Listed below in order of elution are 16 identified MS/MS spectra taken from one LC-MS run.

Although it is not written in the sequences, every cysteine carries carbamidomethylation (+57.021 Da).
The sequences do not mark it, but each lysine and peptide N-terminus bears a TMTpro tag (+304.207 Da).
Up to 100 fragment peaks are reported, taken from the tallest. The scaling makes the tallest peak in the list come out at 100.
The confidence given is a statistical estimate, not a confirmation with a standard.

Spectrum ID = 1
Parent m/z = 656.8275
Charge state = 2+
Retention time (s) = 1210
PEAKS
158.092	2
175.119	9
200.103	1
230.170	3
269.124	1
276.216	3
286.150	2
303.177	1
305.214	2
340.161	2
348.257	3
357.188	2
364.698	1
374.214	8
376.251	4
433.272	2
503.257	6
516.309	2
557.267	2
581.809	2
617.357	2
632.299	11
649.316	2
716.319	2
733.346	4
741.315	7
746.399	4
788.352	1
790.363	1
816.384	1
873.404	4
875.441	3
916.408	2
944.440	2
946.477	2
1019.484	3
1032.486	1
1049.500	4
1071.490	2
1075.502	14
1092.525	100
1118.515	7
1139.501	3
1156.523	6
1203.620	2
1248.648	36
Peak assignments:
175.119  y1
303.177  y2
374.214  y3
503.257  y4
632.299  y5
733.346  y6
376.251  b1
433.272  b2
158.092  y1-NH3
286.150  y2-NH3
357.188  y3-NH3
716.319  y6-NH3
816.384  y7-CH4SO
873.404  y8-CH4SO
516.309  b3-CH4SO
617.357  b4-CH4SO
746.399  b5-CH4SO
875.441  b6-CH4SO
946.477  b7-CH4SO
348.257  a1
305.214  whole tag
Sequence: AGM(+15.99)TEEAQR
Confidence: 0.99
Calculated mass: 1311.6414 Da
Bonds covered: 8 of 8
From protein: Nuclear pore complex protein Nup107 (Nup107, Q8BH74)
Measured neutral mass: 1311.640 Da

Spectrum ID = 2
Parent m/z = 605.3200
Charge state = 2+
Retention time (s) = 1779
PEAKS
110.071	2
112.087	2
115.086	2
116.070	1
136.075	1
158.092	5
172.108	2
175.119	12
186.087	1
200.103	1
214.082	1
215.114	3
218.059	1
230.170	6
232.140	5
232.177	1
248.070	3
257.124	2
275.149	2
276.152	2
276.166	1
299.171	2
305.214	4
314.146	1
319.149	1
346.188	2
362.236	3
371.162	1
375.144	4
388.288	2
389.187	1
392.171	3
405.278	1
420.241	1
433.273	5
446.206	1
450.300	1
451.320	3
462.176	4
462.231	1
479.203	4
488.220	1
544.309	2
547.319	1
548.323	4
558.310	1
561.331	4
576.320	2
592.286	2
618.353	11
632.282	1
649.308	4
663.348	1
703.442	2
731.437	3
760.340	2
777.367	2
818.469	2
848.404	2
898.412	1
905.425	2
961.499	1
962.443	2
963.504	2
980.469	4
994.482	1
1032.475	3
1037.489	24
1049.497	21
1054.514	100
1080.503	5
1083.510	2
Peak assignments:
175.119  y1
232.140  y2
392.171  y3
479.203  y4
592.286  y5
649.308  y6
777.367  y7
389.187  y7²⁺
848.404  y8
362.236  b1
433.273  b2
561.331  b3
618.353  b4
731.437  b5
818.469  b6
158.092  y1-NH3
215.114  y2-NH3
375.144  y3-NH3
462.176  y4-NH3
632.282  y6-NH3
760.340  y7-NH3
544.309  b3-NH3
405.278  a2
703.442  a5
257.124  internal AQG
299.171  internal QGI
112.087  Imm-R-NH3
305.214  whole tag
Sequence: GAQGISCGR
Confidence: 0.99
Calculated mass: 1208.6256 Da
Bonds covered: 8 of 8
From protein: Enhancer of mRNA-decapping protein 3 (Edc3, Q8K2D3)
Measured neutral mass: 1208.625 Da

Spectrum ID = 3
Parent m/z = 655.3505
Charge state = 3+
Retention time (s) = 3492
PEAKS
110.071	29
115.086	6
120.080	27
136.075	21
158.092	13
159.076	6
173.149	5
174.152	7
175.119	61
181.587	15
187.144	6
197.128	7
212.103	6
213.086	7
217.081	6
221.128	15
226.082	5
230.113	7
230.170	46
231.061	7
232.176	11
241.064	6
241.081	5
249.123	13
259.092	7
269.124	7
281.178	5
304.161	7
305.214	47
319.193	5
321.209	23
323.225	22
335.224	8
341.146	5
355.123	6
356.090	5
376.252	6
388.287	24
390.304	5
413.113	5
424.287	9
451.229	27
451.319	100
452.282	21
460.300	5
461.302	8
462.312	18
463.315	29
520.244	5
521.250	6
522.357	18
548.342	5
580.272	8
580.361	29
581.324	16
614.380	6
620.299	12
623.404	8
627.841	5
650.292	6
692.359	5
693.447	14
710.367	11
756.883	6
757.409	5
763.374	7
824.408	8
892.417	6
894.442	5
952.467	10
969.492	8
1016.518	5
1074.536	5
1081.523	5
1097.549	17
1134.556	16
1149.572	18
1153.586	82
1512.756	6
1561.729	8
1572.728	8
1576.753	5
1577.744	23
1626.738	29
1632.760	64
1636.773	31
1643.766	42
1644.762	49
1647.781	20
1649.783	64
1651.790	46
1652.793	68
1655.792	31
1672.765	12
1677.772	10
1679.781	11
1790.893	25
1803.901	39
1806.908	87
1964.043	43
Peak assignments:
175.119  y1
304.161  y2
451.229  y3
580.272  y4
627.841  y7²⁺
692.359  y8²⁺
1512.756  y9
756.883  y9²⁺
452.282  b1
581.324  b2
710.367  b3
824.408  b4
952.467  b5
757.409  b7²⁺
158.092  y1-NH3
424.287  a1
1964.043  p
120.080  Imm-F
305.214  whole tag
Sequence: FEENQKEFER
Confidence: 0.90
Calculated mass: 1963.0296 Da
Bonds covered: 9 of 9
From protein: Crooked neck-like protein 1 (Crnkl1, P63154)
Measured neutral mass: 1963.030 Da

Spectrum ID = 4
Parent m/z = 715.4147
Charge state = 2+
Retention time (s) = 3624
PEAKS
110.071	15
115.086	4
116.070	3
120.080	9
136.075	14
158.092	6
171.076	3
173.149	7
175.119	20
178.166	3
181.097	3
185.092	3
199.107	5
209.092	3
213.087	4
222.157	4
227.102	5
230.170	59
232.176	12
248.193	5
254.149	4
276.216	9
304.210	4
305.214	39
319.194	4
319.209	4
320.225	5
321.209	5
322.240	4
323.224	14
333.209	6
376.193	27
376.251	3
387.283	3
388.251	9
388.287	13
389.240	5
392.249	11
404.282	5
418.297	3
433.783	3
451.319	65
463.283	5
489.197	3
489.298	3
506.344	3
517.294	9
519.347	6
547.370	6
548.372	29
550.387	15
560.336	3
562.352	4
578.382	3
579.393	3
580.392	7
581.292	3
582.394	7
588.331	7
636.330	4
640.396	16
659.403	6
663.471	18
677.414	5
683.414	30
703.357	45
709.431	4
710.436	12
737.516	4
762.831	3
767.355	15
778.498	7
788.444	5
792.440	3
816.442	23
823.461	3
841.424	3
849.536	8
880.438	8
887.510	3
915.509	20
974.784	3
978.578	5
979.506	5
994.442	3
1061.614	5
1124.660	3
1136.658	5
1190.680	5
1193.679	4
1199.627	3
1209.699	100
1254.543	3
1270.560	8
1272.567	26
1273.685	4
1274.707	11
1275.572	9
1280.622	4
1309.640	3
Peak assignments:
451.319  y1
550.387  y2
663.471  y3
778.498  y4
849.536  y5
978.578  y6
581.292  b2
767.355  b4
880.438  b5
979.506  b6
517.294  b2-CH4SO
588.331  b3-CH4SO
703.357  b4-CH4SO
816.442  b5-CH4SO
915.509  b6-CH4SO
683.414  p-CH4SO²⁺
305.214  whole tag
Sequence: M(+15.99)EADLVK
Confidence: 0.90
Calculated mass: 1428.8143 Da
Bonds covered: 6 of 6
From protein: Glutamine--tRNA ligase (Qars1, Q8BML9)
Measured neutral mass: 1428.815 Da

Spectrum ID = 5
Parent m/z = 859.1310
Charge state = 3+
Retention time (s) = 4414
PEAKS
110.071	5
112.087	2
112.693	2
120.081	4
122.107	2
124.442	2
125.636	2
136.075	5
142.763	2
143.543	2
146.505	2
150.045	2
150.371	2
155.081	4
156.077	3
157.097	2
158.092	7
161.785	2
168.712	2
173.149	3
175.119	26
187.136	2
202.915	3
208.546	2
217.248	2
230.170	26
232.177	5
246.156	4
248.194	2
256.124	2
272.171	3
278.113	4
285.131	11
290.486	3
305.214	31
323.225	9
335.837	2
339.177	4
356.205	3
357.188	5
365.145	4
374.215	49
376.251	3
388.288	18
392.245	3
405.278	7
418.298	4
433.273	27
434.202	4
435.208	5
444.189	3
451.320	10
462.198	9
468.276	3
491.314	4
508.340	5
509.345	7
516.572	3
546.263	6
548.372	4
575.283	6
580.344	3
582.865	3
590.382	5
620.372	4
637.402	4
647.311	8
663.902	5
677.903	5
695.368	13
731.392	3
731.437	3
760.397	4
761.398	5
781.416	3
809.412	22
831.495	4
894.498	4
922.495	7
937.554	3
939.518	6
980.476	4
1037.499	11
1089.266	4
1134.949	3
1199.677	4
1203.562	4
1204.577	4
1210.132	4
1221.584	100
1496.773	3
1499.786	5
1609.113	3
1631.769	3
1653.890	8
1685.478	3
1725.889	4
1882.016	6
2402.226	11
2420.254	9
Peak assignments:
175.119  y1
246.156  y2
374.215  y3
546.263  y5
647.311  y6
760.397  y7
980.476  y9
1037.499  y10
1221.584  y12
1653.890  y13
433.273  b1
580.344  b2
695.368  b3
809.412  b4
922.495  b5
677.903  b6²⁺
158.092  y1-NH3
356.205  y3-H2O
357.188  y3-NH3
405.278  a1
781.416  a4
894.498  a5
278.113  internal GGY
365.145  internal SGGY
462.198  internal PSGGY
575.283  internal PSGGYI
112.087  Imm-R-NH3
120.081  Imm-F
136.075  Imm-Y
305.214  whole tag
Sequence: QFDNLKPSGGYITGDQAR
Confidence: 0.99
Calculated mass: 2574.3687 Da
Bonds covered: 14 of 17
From protein: Intersectin-2 (Itsn2, Q9Z0R6)
Measured neutral mass: 2574.371 Da

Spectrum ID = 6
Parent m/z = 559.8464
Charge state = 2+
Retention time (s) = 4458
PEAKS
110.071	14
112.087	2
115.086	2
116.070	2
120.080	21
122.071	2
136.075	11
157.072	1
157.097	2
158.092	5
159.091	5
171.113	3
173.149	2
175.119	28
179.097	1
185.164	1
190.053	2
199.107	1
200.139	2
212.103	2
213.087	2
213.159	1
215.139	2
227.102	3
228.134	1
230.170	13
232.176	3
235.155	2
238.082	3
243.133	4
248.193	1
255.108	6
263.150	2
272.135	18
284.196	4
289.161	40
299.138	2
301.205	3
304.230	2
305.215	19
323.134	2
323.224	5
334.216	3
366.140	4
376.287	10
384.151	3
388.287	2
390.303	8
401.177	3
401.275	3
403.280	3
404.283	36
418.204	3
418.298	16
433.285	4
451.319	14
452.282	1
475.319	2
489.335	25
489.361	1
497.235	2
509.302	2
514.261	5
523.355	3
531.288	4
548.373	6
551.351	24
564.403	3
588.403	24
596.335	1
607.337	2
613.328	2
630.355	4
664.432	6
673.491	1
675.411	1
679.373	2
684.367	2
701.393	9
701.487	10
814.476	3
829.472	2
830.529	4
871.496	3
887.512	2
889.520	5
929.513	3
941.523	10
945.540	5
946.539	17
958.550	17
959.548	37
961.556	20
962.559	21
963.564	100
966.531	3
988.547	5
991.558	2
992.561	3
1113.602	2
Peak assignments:
175.119  y1
289.161  y2
418.204  y3
531.288  y4
630.355  y5
701.393  y6
418.298  b1
489.335  b2
588.403  b3
701.487  b4
830.529  b5
158.092  y1-NH3
272.135  y2-NH3
401.177  y3-NH3
514.261  y4-NH3
613.328  y5-NH3
684.367  y6-NH3
390.303  a1
673.491  a4
284.196  internal AVL
112.087  Imm-R-NH3
305.215  whole tag
Sequence: LAVLENR
Confidence: 0.99
Calculated mass: 1117.6780 Da
Bonds covered: 6 of 6
From protein: Matrilin-1 (Matn1, P51942)
Measured neutral mass: 1117.678 Da

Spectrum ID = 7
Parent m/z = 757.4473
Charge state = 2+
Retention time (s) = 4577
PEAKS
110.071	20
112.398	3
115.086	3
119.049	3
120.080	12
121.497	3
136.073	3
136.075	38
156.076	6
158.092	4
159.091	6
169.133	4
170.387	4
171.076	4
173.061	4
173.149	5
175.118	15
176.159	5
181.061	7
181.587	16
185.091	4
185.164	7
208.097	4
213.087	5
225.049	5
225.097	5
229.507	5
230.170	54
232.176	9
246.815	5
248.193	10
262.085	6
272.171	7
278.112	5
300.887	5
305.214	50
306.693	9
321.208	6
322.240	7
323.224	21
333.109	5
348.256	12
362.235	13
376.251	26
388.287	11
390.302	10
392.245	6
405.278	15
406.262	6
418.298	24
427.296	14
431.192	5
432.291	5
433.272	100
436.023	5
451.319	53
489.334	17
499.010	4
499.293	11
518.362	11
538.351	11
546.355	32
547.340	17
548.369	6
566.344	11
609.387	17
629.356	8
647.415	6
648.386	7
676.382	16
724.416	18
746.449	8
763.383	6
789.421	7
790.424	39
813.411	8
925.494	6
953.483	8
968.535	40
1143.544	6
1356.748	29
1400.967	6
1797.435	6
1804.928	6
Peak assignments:
451.319  y1
538.351  y2
609.387  y3
724.416  y4
968.535  y6
433.272  b1
546.355  b2
405.278  a1
518.362  a2
431.192  internal PFDA
120.080  Imm-F
305.214  whole tag
Sequence: QIPFDASK
Confidence: 0.98
Calculated mass: 1512.8797 Da
Bonds covered: 6 of 7
From protein: Scinderin (Scin, Q60604)
Measured neutral mass: 1512.880 Da

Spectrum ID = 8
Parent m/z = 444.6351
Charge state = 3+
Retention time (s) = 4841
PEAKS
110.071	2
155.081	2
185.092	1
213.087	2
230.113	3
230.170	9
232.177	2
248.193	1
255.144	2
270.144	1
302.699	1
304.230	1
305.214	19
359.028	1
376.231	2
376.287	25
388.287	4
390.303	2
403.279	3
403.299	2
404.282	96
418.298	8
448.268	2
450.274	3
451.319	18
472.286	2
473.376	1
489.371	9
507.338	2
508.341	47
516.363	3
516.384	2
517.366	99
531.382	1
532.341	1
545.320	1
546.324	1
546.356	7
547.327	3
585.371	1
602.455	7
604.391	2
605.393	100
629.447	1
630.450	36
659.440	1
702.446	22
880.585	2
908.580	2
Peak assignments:
451.319  y1
508.341  y2
605.393  y3
702.446  y4
404.282  b1
517.366  b2
630.450  b3
376.287  a1
489.371  a2
602.455  a3
155.081  internal PG
305.214  whole tag
Sequence: VILPPGK
Confidence: 0.98
Calculated mass: 1330.8834 Da
Bonds covered: 6 of 6
From protein: Elongation factor Tu, mitochondrial (Tufm, Q8BFR5)
Measured neutral mass: 1330.883 Da

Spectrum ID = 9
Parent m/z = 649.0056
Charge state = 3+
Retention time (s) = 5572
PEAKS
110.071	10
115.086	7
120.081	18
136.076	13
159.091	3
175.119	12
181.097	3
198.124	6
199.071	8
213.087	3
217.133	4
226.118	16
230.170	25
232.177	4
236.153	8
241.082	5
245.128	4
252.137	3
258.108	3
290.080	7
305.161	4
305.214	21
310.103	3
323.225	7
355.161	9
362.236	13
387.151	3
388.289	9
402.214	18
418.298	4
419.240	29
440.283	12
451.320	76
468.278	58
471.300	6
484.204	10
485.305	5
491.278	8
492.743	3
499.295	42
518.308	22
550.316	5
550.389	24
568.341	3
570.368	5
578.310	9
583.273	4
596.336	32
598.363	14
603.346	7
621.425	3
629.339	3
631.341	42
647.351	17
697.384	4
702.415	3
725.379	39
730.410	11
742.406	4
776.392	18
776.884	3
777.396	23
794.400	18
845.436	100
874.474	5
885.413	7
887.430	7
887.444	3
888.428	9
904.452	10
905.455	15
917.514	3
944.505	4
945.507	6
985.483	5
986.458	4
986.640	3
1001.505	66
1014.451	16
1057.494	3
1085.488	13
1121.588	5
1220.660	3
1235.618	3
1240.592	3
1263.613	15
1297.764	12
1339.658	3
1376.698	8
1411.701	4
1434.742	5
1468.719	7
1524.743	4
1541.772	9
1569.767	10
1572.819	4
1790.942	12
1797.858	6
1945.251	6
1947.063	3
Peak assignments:
175.119  y1
419.240  y3
518.308  y4
647.351  y5
776.392  y6
904.452  y7
1001.505  y8
468.278  b1
631.341  b2
730.410  b3
845.436  b4
944.505  b5
305.161  y2-NH3
402.214  y3-NH3
629.339  y5-H2O
887.430  y7-NH3
492.743  y8-NH3²⁺
440.283  a1
603.346  a2
702.415  a3
355.161  internal PQE
387.151  internal QEE
484.204  internal PQEE
583.273  internal PQEEV
120.081  Imm-F
136.076  Imm-Y
305.214  whole tag
Sequence: YYVDVPQEEVPFR
Confidence: 0.99
Calculated mass: 1943.9954 Da
Bonds covered: 11 of 12
From protein: Tubulin-specific chaperone cofactor E-like protein (Tbcel, Q8C5W3)
Measured neutral mass: 1943.995 Da

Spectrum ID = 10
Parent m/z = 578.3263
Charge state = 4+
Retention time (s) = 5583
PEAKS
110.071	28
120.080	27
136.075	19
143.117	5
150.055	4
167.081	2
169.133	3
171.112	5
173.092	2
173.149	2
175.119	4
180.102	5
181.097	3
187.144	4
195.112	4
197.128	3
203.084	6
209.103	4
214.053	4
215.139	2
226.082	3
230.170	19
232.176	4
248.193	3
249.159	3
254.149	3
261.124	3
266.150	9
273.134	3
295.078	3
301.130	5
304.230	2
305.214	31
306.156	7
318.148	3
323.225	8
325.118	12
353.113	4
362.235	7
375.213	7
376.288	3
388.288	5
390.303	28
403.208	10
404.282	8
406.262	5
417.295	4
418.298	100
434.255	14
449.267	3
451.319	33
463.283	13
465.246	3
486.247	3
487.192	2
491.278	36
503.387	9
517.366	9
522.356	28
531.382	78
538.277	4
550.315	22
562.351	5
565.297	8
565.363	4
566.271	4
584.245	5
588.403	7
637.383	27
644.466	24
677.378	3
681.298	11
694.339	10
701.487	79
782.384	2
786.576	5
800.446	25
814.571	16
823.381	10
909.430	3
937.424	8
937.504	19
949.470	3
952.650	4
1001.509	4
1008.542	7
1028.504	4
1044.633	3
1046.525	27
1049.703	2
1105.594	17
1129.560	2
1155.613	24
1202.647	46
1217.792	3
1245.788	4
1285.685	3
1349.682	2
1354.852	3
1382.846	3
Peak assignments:
451.319  y1
522.356  y2
637.383  y3
800.446  y4
937.504  y5
1008.542  y6
1105.594  y7
1202.647  y8
1349.682  y9
418.298  b1
531.382  b2
644.466  b3
701.487  b4
814.571  b5
1285.685  y9-CH4SO
390.303  a1
503.387  a2
786.576  a5
143.117  internal LG-CO
171.112  internal LG
195.112  internal PP
209.103  internal AH
261.124  internal LM(+15.99)
266.150  internal PPA
273.134  internal HY-CO
295.078  internal M(+15.99)M(+15.99)
301.130  internal HY
306.156  internal PAH
318.148  internal GLM(+15.99)
403.208  internal PPAH
487.192  internal AHYD
566.271  internal PPAHY
584.245  internal PAHYD
681.298  internal PPAHYD
110.071  Imm-H
136.075  Imm-Y
305.214  whole tag
Sequence: LILGLM(+15.99)M(+15.99)PPAHYDAK
Confidence: 0.99
Calculated mass: 2309.2773 Da
Bonds covered: 14 of 14
Measured neutral mass: 2309.276 Da

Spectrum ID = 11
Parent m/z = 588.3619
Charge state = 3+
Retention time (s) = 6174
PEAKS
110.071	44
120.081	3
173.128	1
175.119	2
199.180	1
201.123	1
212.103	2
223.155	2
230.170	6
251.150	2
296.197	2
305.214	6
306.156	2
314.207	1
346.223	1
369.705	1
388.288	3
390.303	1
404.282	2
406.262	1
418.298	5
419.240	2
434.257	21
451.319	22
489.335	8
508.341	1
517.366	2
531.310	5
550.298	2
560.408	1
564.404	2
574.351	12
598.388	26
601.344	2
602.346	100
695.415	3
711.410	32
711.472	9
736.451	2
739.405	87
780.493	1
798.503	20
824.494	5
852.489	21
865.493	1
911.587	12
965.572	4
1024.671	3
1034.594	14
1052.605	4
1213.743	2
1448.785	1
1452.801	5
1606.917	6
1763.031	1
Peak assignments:
451.319  y1
598.388  y2
711.472  y3
798.503  y4
911.587  y5
1024.671  y6
434.257  b1
531.310  b2
602.346  b3
739.405  b4
852.489  b5
965.572  b6
1052.605  b7
780.493  y4-H2O
1034.594  b7-H2O
406.262  a1
574.351  a3
711.410  a4
824.494  a5
173.128  internal LS-CO
201.123  internal LS
223.155  internal HL-CO
251.150  internal HL
296.197  internal LLS-H2O
306.156  internal PAH
314.207  internal LLS
419.240  internal PAHL
110.071  Imm-H
120.081  Imm-F
305.214  whole tag
Sequence: EPAHLLSLFK
Confidence: 0.99
Calculated mass: 1762.0638 Da
Bonds covered: 9 of 9
From protein: Scinderin (Scin, Q60604)
Measured neutral mass: 1762.064 Da

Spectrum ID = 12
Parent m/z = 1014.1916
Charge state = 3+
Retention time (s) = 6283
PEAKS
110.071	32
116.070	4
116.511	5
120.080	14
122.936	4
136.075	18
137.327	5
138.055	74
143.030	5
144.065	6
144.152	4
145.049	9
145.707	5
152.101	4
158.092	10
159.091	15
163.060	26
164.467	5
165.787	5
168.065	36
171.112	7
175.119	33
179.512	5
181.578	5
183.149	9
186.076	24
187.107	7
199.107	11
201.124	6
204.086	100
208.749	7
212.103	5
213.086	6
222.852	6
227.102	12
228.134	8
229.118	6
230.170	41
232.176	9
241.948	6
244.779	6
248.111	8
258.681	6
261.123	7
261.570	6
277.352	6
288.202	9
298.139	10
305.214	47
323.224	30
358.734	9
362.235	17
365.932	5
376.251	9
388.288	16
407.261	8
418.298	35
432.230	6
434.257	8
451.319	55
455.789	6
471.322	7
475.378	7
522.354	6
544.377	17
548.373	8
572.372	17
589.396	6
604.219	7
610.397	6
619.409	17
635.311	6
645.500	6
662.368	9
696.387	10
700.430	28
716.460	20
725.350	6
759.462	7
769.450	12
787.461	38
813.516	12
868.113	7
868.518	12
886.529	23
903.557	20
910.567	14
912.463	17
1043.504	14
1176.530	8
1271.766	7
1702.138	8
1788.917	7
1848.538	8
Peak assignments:
451.319  y1
522.354  y2
619.409  y3
716.460  y4
358.734  y4²⁺
813.516  y5
407.261  y5²⁺
910.567  y6
455.789  y6²⁺
434.257  b1
696.387  b3
912.463  b5
1043.504  b6
136.075  Imm-Y
159.091  Imm-W
305.214  whole tag
Sequence: EVYTDMWVEPEAAAYAPPPPAK
Confidence: 0.90
Calculated mass: 3039.5549 Da
Bonds covered: 10 of 21
From protein: DNA (cytosine-5)-methyltransferase 3A (Dnmt3a, O88508)
Measured neutral mass: 3039.553 Da

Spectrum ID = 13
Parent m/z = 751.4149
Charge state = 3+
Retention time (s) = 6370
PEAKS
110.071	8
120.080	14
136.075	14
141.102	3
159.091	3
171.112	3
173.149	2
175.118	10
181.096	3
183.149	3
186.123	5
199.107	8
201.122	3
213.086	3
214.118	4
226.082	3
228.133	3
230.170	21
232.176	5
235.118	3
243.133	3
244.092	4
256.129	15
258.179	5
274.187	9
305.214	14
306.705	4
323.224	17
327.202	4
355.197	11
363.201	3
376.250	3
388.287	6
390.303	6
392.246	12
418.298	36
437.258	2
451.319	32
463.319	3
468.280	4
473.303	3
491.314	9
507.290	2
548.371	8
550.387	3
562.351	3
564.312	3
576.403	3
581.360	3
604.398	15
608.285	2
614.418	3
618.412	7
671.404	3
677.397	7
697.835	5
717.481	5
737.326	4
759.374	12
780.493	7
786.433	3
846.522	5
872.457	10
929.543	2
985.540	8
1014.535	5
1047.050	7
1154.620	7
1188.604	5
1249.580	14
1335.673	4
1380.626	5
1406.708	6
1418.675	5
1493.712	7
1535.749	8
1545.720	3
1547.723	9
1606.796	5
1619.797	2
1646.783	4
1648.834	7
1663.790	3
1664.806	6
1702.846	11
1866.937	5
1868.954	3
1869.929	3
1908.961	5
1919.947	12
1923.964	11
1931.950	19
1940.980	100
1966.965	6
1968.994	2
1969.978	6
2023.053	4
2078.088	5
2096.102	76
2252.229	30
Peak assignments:
175.118  y1
274.187  y2
759.374  y7
872.457  y8
985.540  y9
418.298  b1
780.493  b5
1154.620  b8
390.303  a1
2252.229  p
305.214  whole tag
Sequence: IPPPAMNEIILGANQDVR
Confidence: 0.90
Calculated mass: 2251.2319 Da
Bonds covered: 8 of 17
From protein: Replication factor C subunit 1 (Rfc1, P35601)
Measured neutral mass: 2251.223 Da

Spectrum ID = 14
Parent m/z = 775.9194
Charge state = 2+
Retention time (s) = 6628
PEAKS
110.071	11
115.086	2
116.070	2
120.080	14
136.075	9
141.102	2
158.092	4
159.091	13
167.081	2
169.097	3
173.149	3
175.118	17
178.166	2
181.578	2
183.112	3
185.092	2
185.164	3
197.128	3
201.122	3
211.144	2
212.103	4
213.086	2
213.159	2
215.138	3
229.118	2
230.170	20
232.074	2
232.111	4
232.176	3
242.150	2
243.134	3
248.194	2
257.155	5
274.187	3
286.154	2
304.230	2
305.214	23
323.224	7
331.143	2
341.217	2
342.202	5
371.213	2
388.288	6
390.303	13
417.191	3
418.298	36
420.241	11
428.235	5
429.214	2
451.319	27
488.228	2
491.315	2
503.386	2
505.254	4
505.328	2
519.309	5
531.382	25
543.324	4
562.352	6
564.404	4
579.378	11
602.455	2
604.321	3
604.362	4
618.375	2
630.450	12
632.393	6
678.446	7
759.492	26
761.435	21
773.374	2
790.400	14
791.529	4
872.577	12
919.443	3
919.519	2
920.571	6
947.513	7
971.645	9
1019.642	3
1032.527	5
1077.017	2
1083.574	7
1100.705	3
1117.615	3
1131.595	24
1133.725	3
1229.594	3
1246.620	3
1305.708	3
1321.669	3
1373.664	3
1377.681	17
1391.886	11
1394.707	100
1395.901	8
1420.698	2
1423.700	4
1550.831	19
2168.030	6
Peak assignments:
175.118  y1
274.187  y2
505.254  y4
604.321  y5
790.400  y6
919.443  y7
1032.527  y8
1131.595  y9
420.241  b1
519.309  b2
632.393  b3
761.435  b4
947.513  b5
1117.615  b7
158.092  y1-NH3
417.191  y3-NH3
488.228  y4-NH3
773.374  y6-NH3
491.315  a2
919.519  a5
1550.831  p
331.143  internal VAC
342.202  internal VLE
429.214  internal LEW
159.091  Imm-W
305.214  whole tag
Sequence: DVLEWVACVR
Confidence: 0.99
Calculated mass: 1549.8247 Da
Bonds covered: 9 of 9
From protein: Prolyl endopeptidase (Prep, Q9QUR6)
Measured neutral mass: 1549.824 Da

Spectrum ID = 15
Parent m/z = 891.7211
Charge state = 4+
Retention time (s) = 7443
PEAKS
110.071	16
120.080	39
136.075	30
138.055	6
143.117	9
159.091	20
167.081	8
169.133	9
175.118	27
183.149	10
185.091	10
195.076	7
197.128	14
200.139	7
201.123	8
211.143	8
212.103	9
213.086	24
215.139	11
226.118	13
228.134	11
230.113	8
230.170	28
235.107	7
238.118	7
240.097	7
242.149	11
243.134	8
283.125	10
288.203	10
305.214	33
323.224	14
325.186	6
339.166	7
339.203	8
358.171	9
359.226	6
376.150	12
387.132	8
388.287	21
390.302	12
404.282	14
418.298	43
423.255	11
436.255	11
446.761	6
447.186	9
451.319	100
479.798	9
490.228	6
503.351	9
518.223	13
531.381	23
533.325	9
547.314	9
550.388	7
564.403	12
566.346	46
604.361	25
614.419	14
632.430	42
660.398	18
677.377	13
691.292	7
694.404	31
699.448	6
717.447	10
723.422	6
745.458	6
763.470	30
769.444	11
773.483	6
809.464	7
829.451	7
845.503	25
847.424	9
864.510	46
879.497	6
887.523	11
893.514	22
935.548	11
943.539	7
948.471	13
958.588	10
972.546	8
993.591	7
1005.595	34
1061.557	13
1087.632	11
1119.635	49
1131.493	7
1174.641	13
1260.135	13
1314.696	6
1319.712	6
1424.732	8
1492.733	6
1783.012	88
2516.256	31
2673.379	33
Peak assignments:
451.319  y1
566.346  y2
694.404  y3
864.510  y5
935.548  y6
418.298  b1
531.381  b2
632.430  b3
763.470  b4
1005.595  b6
1119.635  b7
677.377  y3-NH3
614.419  b3-H2O
745.458  b4-H2O
1314.696  b9-NH3
390.302  a1
242.149  internal AGL
325.186  internal INP
358.171  internal TQQ
376.150  internal PDY
447.186  internal PDYA
518.223  internal PDYAA
120.080  Imm-F
136.075  Imm-Y
305.214  whole tag
Sequence: LLTMEINPDYAAITQQM(+15.99)LDFAGLQDK
Confidence: 0.90
Calculated mass: 3562.8548 Da
Bonds covered: 11 of 25
From protein: Catechol O-methyltransferase (Comt, O88587)
Measured neutral mass: 3562.855 Da

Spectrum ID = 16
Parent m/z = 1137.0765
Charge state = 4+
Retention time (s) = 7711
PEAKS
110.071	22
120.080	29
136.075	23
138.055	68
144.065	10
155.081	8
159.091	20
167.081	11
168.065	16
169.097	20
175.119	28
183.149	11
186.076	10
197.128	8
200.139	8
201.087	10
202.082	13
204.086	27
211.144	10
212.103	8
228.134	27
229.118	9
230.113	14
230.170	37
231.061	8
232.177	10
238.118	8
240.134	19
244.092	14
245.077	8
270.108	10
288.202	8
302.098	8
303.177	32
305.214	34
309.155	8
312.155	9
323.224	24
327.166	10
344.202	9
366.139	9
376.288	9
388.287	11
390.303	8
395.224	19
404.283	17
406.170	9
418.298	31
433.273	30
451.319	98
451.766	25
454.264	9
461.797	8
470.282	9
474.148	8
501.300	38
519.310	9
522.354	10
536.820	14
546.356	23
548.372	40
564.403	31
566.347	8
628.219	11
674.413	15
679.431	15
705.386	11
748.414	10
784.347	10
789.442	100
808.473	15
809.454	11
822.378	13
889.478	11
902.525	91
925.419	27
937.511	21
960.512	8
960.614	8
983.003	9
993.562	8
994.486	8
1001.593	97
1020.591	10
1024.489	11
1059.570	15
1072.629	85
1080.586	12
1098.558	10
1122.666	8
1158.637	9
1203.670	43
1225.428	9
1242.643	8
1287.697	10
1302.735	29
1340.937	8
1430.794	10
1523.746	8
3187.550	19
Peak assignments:
451.319  y1
564.403  y2
679.431  y3
808.473  y4
937.511  y5
1242.643  y8
433.273  b1
546.356  b2
674.413  b3
789.442  b4
902.525  b5
1001.593  b6
1072.629  b7
1203.670  b8
1302.735  b9
1430.794  b10
212.103  internal AAS-H2O
230.113  internal AAS
240.134  internal PAA
302.098  internal DDA
327.166  internal PAAS
474.148  internal QDDD
120.080  Imm-F
136.075  Imm-Y
305.214  whole tag
Sequence: QLQDLVAMVQDDDATQVVVPAASNLDDFYAAEEDIK
Confidence: 0.90
Calculated mass: 4544.2766 Da
Bonds covered: 16 of 35
From protein: Pericentriolar material 1 protein (Pcm1, Q9R0L6)
Measured neutral mass: 4544.277 Da

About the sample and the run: This sample is of Mus musculus origin. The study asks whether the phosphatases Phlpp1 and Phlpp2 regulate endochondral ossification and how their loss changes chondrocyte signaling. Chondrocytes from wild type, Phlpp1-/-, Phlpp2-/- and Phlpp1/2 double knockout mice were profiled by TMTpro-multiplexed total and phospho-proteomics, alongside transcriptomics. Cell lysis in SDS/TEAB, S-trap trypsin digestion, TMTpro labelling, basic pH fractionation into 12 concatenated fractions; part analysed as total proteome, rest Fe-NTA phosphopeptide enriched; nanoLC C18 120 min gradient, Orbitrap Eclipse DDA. Sample conditions: material: chondrocytes; extract: total protein (unenriched); fraction: 09. Enzyme: trypsin.